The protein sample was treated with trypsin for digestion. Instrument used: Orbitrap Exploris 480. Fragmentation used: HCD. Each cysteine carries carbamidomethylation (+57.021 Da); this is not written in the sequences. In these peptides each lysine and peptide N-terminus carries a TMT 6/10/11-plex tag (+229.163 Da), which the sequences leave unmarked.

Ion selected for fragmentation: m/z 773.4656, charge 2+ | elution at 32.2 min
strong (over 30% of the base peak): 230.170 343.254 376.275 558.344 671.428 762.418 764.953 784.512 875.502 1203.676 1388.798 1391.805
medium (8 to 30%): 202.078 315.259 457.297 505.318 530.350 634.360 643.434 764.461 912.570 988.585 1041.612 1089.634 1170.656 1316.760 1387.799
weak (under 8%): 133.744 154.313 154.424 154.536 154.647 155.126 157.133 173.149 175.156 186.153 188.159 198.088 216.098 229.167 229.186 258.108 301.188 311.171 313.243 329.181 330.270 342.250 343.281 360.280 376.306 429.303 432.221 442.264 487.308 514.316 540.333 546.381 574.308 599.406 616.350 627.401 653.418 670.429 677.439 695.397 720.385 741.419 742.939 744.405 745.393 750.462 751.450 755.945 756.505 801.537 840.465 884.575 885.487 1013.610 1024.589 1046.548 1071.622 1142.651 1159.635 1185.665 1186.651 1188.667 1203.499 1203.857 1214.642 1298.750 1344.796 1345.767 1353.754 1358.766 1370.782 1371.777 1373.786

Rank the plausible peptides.
INTIIQEEK [0.99]

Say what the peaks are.
ion	m/z
internal-NT-H2O	198.088
internal-NT	216.098
intact tag	230.170
internal-QE	258.108
internal-NTI-H2O	311.171
a(1)	315.259
internal-NTI	329.181
b(1)	343.254
y(1)	376.275
a(2)	429.303
internal-NTII	442.264
b(2)	457.297
y(2)-H2O	487.308
y(2)	505.318
a(3)	530.350
b(3)-H2O	540.333
b(3)	558.344
y(3)-H2O	616.350
y(3)	634.360
a(4)	643.434
b(4)-H2O	653.418
b(4)	671.428
y(4)-H2O	744.405
y(4)-NH3	745.393
y(4)	762.418
prec-H2O^2+	764.461
prec-NH3^2+	764.953
b(5)	784.512
y(5)	875.502
a(6)	884.575
b(6)	912.570
y(6)	988.585
b(7)-NH3	1024.589
b(7)	1041.612
y(7)-H2O	1071.622
y(7)	1089.634
b(8)	1170.656
y(8)-H2O	1185.665
y(8)-NH3	1186.651
y(8)	1203.676